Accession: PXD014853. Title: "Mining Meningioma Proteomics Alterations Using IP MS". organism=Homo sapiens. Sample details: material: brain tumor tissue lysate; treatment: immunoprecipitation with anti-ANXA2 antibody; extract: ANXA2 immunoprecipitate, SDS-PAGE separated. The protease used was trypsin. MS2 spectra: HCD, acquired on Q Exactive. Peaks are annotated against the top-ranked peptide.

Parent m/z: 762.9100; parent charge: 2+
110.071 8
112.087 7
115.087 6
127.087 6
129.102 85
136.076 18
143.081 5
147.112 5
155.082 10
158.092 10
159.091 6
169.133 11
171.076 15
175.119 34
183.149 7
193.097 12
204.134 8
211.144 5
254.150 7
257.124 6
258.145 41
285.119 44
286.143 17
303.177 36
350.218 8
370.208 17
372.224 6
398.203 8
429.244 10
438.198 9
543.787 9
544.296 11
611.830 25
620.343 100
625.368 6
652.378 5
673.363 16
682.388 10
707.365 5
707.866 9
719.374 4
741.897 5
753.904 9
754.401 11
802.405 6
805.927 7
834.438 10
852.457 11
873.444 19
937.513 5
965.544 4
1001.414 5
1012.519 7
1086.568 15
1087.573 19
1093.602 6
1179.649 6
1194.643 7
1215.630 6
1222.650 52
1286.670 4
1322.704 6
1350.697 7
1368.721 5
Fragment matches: 175.119: y1 +R, 303.177: y3 +GA, 673.363: y6 +LQE, 802.405: y7 +E, 873.444: y8 +A, 620.343: y11^2+ +PLR, 1368.721: y12 +E, 286.143: b2 +[Carbamidomethyl]-VE, 652.378: b5 +PLR, 852.457: b7 +AE, 965.544: b8 +L, 1093.602: b9 +Q, 1222.650: b10 +E, 611.830: b10^2+, 1350.697: b12 +GA, 158.092: y1-NH3, 1012.519: y9-NH3, 129.102: a1, 258.145: a2, 1194.643: a10, 1322.704: a12, 753.904: prec-H2O^2+, 754.401: prec-NH3^2+, 183.149: internal PL-CO, 211.144: internal PL, 112.087: imm. R-NH3
Call: [Carbamidomethyl]-VEPLRAELQEGAR
Assignment confidence: 0.50
Next best: VE[Carbamidomethyl]PLRAELQEGAR 0.30
The site of the modification is ambiguous.
Precursor neutral mass: 1523.805 Da